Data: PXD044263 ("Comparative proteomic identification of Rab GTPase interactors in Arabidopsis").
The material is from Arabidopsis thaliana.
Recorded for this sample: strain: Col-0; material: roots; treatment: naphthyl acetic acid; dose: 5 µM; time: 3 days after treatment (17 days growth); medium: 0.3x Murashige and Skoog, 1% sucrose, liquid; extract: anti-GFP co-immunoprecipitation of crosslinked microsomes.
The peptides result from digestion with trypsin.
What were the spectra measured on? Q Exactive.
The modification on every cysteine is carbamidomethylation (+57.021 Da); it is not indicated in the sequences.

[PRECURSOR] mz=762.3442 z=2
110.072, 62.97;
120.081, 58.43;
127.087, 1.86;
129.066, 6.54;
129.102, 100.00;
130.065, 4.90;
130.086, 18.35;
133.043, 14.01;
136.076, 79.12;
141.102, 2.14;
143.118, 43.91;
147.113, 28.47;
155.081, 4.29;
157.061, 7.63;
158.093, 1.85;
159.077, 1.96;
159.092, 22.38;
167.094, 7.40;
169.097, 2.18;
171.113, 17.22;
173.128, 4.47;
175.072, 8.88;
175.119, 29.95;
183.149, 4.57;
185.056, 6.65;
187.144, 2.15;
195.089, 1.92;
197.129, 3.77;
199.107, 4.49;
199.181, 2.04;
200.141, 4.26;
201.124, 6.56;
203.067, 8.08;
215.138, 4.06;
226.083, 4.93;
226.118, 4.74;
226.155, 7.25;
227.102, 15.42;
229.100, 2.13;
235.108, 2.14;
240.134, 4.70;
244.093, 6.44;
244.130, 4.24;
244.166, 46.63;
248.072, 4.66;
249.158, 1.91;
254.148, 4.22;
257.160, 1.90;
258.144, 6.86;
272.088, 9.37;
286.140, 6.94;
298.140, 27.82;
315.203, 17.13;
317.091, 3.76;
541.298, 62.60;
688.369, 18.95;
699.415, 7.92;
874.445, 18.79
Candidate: DSSCSIWFPEAPK
Chance of being right: 0.99
Other candidates: nothing close
Theoretical neutral mass: 1522.6762 Da
Precursor error: -1.6 ppm
Cleavages seen: 7 of 12
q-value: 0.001
Precursor neutral mass: 1522.674 Da
Stretches of unproven order: D1-S2, S3-I6, P9-E10
Peak assignments: imm F 120.081, y1-18 129.102, y1-17 130.086, imm C(cam) 133.043, y1 147.113, imm W 159.092, a2 175.072, b2-18 185.056, b2 203.067, y2-18 226.155, y2 244.166, b3-18 272.088, int PEA 298.140, y3 315.203, y5 541.298, y6 688.369, y7 874.445